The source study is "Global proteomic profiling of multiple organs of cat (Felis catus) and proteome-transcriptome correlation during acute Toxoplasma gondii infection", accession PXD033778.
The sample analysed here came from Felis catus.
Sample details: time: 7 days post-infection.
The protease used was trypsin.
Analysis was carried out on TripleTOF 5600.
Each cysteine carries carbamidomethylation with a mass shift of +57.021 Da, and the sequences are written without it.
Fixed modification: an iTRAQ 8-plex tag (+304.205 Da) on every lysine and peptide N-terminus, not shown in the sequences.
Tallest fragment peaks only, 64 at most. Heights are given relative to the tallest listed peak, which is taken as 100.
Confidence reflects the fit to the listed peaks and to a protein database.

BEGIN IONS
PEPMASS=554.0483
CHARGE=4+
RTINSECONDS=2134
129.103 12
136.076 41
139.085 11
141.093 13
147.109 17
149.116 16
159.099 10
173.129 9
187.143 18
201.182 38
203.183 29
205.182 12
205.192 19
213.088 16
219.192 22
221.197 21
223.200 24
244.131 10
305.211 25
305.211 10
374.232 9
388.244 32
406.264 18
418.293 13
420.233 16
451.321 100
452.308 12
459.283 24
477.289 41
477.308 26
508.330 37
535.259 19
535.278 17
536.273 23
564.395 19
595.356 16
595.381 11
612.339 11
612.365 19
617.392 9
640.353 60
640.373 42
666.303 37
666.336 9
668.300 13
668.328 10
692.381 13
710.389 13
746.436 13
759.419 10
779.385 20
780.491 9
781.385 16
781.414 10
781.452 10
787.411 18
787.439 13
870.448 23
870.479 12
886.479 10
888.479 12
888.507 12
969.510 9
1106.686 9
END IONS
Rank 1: TAYFTISGVSTADSGK, probability 0.99
Calculated monoisotopic mass: 2212.1837 Da
Backbone bonds with an ion: 10 of 15
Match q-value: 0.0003
Protein match: Myomesin 1 (MYOM1, A0ABI7WGJ8)
Precursor neutral mass: 2212.164 Da
Fragment annotation: 136.076 imm. Y; 305.211 cleaved tag; 406.264 b1; 451.321 y1; 459.283 b2-H2O; 477.289 b2; 508.330 y2; 595.381 y3; 612.365 a3; 640.353 b3; 692.381 y4-H2O; 710.389 y4; 787.411 y13++; 787.439 b4; 870.479 b5-H2O; 888.479 b5; 969.510 y7